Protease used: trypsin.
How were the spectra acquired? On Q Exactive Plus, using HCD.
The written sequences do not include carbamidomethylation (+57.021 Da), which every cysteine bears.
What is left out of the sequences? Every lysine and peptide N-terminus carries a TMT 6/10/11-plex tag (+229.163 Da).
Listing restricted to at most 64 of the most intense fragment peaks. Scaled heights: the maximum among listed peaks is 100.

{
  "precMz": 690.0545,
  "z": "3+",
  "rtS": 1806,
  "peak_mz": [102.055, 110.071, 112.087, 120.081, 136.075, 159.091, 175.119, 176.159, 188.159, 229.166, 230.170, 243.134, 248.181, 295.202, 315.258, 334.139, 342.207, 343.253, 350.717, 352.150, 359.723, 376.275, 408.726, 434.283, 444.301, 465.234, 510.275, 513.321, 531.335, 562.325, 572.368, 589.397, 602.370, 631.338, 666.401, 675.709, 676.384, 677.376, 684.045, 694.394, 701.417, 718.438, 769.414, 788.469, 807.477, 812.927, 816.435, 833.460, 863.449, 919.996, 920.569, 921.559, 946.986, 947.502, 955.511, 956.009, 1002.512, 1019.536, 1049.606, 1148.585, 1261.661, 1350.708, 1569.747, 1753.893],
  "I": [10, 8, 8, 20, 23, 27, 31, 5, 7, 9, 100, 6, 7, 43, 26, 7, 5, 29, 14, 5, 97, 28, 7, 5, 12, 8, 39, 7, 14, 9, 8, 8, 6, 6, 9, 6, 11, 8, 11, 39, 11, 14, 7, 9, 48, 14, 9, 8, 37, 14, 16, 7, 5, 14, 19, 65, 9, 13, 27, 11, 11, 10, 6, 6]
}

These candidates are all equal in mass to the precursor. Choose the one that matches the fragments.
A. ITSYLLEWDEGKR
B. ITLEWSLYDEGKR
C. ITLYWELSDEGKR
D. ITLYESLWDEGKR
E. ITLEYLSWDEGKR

(A)

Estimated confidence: 99%
Fragment assignments: 175.119: y(1) | 589.397: y(3) | 295.202: y(3)^2 | 718.438: y(4) | 359.723: y(4)^2 | 833.460: y(5) | 1019.536: y(6) | 510.275: y(6)^2 | 1148.585: y(7) | 1261.661: y(8) | 631.338: y(8)^2 | 769.414: y(10)^2 | 812.927: y(11)^2 | 863.449: y(12)^2 | 343.253: b(1) | 444.301: b(2) | 531.335: b(3) | 694.394: b(4) | 807.477: b(5) | 920.569: b(6) | 1049.606: b(7) | 1350.708: b(9) | 572.368: y(3)-17 | 701.417: y(4)-17 | 350.717: y(4)-18^2 | 816.435: y(5)-17 | 408.726: y(5)-17^2 | 1002.512: y(6)-17 | 513.321: b(3)-18 | 676.384: b(4)-18 | 315.258: a(1) | 666.401: a(4) | 684.045: precursor-18^3 | 243.134: internal-LE | 334.139: internal-TSY-18 | 352.150: internal-TSY | 465.234: internal-TSYL | 102.055: imm. E | 112.087: imm. R-17 | 136.075: imm. Y | 159.091: imm. W | 230.170: whole tag